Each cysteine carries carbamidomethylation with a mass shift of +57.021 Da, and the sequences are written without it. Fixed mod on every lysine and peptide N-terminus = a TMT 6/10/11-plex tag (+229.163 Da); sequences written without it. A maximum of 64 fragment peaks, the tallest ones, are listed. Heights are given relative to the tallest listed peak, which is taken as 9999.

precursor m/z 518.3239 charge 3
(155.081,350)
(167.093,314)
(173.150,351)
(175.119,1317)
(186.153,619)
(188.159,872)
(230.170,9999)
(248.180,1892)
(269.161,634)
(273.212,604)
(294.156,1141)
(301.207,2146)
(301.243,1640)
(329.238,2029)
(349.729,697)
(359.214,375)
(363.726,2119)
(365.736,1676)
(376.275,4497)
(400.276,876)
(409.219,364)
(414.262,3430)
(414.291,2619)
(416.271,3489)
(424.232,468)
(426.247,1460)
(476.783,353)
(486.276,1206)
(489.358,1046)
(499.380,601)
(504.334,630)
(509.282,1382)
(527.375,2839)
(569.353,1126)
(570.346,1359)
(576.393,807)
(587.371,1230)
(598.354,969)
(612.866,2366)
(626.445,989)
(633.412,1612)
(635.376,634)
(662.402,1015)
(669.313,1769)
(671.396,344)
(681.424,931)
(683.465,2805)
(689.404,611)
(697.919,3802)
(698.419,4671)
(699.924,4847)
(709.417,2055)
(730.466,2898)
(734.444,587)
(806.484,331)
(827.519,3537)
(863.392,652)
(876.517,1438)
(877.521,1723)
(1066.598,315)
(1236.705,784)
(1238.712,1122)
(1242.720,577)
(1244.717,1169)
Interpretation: VSPGRPPGSIK
How sure: 99%
Other candidates: none in contention
Mods: only the fixed ones; Formula: C64[13C]8H123N17[15N]2O18; Error: -0.2 ppm; Explained intensity: 44%; Protein: UPF0461 protein C5orf24 (C5orf24, Q7Z6I8); Residues: 136-146; Taxon: Homo sapiens; Measured neutral mass: 1551.950 Da; Order taken from the database: P3-G4
Fragment annotation: cleaved tag 230.17, a1 301.24, b1 329.24, b5^2 363.73, y5^2 365.74, y1 376.28, y6^2 414.26, b2 416.27, y2 489.36, y9^2 569.35, b4 570.35, y3 576.39, y10^2 612.87, y4 633.41, b5-NH3 709.42, y5 730.47, y6 827.52

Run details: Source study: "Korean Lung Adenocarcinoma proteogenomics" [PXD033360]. Taxon: Homo sapiens. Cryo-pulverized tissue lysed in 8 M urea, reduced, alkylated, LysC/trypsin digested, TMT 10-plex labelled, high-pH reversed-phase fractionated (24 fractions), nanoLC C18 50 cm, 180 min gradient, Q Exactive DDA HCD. Sample conditions: material: lung tissue; clinical group: never-smoker lung adenocarcinoma without EGFR or ALK alteration; extract: tryptic peptides, high-pH reversed-phase fraction, global proteome; fraction: 17. Digest: trypsin. Measured on Q Exactive (HCD).